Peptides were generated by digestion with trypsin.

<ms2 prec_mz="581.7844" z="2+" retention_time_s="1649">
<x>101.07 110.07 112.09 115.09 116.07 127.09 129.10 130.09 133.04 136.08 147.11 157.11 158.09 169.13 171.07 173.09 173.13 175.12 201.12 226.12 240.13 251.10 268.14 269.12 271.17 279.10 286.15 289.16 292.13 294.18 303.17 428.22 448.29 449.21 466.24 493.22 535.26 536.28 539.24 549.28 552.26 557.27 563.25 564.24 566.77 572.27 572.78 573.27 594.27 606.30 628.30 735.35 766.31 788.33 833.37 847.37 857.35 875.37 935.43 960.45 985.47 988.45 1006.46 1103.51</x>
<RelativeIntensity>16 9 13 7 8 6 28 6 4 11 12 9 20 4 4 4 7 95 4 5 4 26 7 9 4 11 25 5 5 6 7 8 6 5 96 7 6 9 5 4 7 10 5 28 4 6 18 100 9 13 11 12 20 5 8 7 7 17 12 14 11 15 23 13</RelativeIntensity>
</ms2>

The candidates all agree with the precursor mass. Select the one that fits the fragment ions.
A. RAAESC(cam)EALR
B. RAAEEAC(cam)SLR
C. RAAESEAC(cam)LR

Answer B: RAAEEAC(cam)SLR.

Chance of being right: 0.99
Labelled peaks: immonium R-NH3 = 112.09, immonium C(cam) = 133.04, y1-H2O = 157.11, y1-NH3 = 158.09, SL-CO internal = 173.13, y1 = 175.12, SL internal = 201.12, y2-NH3 = 271.17, b4 = 428.22, y4 = 535.26, b5 = 557.27, p-H2O 2+ = 572.78, p-NH3 2+ = 573.27, y5 = 606.30, b6 = 628.30, y6 = 735.35, b7 = 788.33, y7-NH3 = 847.37, b8-H2O = 857.35, b8 = 875.37, y8 = 935.43, a9 = 960.45, b9 = 988.45, y9 = 1006.46